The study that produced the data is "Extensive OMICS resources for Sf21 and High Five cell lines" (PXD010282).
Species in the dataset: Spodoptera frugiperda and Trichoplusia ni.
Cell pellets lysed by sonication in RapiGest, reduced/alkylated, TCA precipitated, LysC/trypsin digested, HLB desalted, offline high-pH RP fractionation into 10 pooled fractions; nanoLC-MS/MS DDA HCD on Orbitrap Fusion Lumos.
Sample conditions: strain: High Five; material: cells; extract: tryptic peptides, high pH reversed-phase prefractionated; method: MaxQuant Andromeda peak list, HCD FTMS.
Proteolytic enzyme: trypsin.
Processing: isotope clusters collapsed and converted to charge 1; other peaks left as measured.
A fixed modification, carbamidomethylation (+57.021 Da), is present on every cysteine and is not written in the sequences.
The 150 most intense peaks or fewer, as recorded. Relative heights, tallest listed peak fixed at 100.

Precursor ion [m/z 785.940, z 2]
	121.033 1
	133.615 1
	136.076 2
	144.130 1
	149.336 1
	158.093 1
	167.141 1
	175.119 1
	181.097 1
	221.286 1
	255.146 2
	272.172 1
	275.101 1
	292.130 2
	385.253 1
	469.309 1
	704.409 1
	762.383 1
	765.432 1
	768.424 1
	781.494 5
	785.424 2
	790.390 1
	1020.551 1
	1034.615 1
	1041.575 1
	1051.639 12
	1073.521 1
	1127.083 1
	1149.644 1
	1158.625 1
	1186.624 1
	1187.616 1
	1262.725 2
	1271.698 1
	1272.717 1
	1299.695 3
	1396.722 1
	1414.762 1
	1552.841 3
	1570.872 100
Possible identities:
* YQLDNRPVSLLPR - 90%
PTMs: none; Chemical formula: C70H115N21O20; Monoisotopic mass: 1569.8627 Da; Intensity explained: 89%; Bond coverage: 7 of 12; Neutral mass: 1569.865 Da; Stretches of unproven order: L3-D4, N5-R6, P7-L10
Peak labels:
mz,ion
1570.872,p
1051.639,y9
781.494,y7
1262.725,y11-NH3
255.146,y2-NH3
292.130,b2
136.076,imm Y
1149.644,y10-NH3
790.390,b6
272.172,y2
1186.624,b10
1034.615,y9-NH3
1158.625,a10
175.119,y1
385.253,y3
275.101,b2-NH3
704.409,y12²⁺
158.093,y1-NH3